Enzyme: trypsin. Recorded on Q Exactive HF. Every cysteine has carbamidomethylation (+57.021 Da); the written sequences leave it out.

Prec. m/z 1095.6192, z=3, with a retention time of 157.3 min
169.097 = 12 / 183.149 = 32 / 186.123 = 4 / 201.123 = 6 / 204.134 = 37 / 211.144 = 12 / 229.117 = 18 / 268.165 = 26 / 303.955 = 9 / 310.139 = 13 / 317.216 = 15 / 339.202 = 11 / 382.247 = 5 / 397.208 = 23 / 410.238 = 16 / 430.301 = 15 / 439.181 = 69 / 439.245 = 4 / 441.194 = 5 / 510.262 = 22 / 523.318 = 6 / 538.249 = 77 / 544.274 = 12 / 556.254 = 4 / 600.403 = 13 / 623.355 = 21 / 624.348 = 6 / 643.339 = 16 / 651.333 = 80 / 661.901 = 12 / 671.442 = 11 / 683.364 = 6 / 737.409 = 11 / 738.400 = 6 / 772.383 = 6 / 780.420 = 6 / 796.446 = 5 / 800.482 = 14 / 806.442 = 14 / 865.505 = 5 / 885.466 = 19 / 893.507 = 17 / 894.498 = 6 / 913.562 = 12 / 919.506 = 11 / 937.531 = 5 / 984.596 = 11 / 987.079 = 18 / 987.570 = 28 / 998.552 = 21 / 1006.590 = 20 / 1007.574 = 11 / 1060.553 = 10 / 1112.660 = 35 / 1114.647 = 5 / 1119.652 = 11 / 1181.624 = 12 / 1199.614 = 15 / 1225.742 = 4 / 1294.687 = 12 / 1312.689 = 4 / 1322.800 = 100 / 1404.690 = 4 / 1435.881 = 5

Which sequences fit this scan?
{"DLFPAVELLNSIPPDEVIPIGAAIEAGILIGK": "99%"}

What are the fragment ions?
1322.80 → y14
651.33 → int PPDEVI
538.25 → int PPDEV
439.18 → int PPDE
204.13 → y2
1112.66 → y12
183.15 → int IP-CO
268.17 → int PAV
397.21 → int PAVE
998.55 → b9
885.47 → b8
229.12 → b2
410.24 → int PIGAA
643.34 → b6
317.22 → y3
430.30 → y4
1199.61 → b11
800.48 → y8
600.40 → y6
310.14 → int PPD
661.90 → y14(2+)
1181.62 → b11-H2O
211.14 → int IP
169.10 → int PA
1294.69 → b12-H2O
913.56 → y9
544.27 → b5
671.44 → y7
339.20 → int PIGA
984.60 → y10
201.12 → a2
523.32 → int PIGAAI
772.38 → b7
1435.88 → y15
441.19 → int PDEV
1225.74 → y13
186.12 → y2-H2O

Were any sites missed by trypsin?
It has none.